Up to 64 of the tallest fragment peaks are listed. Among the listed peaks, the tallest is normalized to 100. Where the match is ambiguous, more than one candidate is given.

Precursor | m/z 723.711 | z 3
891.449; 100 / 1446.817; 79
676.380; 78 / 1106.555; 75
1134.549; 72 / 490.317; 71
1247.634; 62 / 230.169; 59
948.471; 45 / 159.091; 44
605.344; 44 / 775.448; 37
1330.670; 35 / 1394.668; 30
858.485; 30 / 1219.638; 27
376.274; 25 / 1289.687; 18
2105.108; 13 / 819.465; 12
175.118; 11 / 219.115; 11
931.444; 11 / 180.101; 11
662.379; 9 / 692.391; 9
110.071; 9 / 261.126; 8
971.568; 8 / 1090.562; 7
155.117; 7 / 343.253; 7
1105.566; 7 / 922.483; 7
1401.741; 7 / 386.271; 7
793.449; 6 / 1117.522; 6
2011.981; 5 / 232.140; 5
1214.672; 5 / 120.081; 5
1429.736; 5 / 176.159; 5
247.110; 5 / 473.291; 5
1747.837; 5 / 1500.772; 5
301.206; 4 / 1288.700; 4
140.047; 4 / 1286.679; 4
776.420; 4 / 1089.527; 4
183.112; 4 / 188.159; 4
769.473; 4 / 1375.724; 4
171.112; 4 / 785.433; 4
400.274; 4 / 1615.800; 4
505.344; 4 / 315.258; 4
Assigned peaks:
mz,ion
376.27,y1 +K[+229.1629]
490.32,y2 +N
605.34,y3 +D
676.38,y4 +A
775.45,y5 +V
922.48,y6 +M[+15.9949]
386.27,b1 +[+229.1629]-R
662.38,b3 +FE
776.42,b4 +N
891.45,b5 +D
948.47,b6 +G
1134.55,b7 +W
1247.63,b8 +L
1394.67,b9 +M[+15.9949]
473.29,y2-17
858.49,y6-64
971.57,y7-64
1214.67,y9-64
931.44,b6-17
1117.52,b7-17
1330.67,b9-64
1429.74,b10-64
1500.77,b11-64
1615.80,b12-64
505.34,a2
1106.56,a7
1219.64,a8
171.11,internal VA
219.12,internal M[+15.9949]V-28
247.11,internal M[+15.9949]V
261.13,internal LM[+15.9949]
120.08,imm(F)
159.09,imm(W)
230.17,intact tag
Ranked matches:
* [+229.1629]-RFENDGWLM[+15.9949]VADNK[+229.1629] - 0.99
Mods: a TMT 6/10/11-plex tag on the N-terminus, oxidation on M9 and a TMT 6/10/11-plex tag on K14
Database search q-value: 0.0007
Neutral mass: 2168.111 Da

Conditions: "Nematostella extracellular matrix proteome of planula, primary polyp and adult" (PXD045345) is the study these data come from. The sample is from Nematostella vectensis. Experimental condition: material: decellularized mesoglea (extracellular matrix). The proteins had been digested by trypsin. Instrument for these spectra: Q Exactive.